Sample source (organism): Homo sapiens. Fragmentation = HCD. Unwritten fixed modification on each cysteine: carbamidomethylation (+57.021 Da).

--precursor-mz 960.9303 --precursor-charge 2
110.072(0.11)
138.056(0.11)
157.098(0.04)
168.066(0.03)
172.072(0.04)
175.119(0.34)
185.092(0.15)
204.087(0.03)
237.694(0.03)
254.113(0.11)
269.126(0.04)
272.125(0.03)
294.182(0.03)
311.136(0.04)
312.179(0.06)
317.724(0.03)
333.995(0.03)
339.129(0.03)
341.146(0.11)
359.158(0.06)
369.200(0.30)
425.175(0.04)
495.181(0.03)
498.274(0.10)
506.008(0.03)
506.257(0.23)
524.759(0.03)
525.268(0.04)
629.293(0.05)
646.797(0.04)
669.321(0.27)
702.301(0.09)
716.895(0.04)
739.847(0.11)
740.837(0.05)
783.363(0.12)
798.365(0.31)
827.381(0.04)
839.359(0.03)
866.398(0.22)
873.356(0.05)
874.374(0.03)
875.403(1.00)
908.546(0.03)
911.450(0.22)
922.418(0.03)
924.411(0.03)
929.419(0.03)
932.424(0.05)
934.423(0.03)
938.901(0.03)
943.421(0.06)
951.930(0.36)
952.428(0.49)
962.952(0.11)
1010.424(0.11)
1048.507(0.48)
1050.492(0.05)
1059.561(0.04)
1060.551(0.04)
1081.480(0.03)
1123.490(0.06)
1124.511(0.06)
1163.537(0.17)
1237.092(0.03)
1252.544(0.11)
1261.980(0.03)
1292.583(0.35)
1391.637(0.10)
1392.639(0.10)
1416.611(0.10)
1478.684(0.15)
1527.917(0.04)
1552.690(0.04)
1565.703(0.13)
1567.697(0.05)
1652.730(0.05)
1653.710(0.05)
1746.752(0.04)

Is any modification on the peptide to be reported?
No, nothing to report.

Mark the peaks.
175.119 y1, 312.179 y2, 369.200 y3, 506.257 y4, 669.321 y5, 798.365 y6, 911.450 y7, 1048.507 y8, 524.759 y8^2, 1163.537 y9, 1292.583 y10, 646.797 y10^2, 1391.637 y11, 1478.684 y12, 739.847 y12^2, 1565.703 y13, 783.363 y13^2, 1652.730 y14, 875.403 y15^2, 932.424 y16^2, 172.072 b2, 269.126 b3, 629.293 b7, 873.356 b9, 1010.424 b10, 1123.490 b11, 1252.544 b12, 1552.690 b14, 1746.752 b16, 866.398 y15-18^2, 339.129 b4-17, 425.175 b5-18, 951.930 prec-18^2, 952.428 prec-17^2, 157.098 int. PS-28, 185.092 int. PS, 254.113 int. PSS-18, 272.125 int. PSS, 359.158 int. PSSS, 110.072 immonium H, 1392.639 y11+i

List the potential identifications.
1. GNPSSSVEDHIEYHGHR - 0.99